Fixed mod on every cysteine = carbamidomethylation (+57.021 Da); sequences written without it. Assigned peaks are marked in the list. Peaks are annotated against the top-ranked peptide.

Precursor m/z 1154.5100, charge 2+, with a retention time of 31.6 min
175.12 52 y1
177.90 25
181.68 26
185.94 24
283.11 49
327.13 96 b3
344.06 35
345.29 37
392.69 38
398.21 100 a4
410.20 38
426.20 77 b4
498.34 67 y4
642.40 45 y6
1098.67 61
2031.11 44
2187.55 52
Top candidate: [Gln->pyro-Glu]-QTNVQDQMDSASSMCGSPLIR
Match probability: 90%
Mods: cyclisation to pyroglutamate on the N-terminus | Error: +5.4 ppm | Matched intensity: 51% | Bonds covered: 5 of 20

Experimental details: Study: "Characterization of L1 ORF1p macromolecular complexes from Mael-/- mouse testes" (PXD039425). The analysed material came from Mus musculus. Sample details: strain: C57BL/6; material: testis extract; genotype: Mael knockout; time: 3 months of age; treatment: anti-ORF1p immunoprecipitation; rnase treatment: none. Peptides were generated by digestion with trypsin. Run on Q Exactive, fragmented with HCD.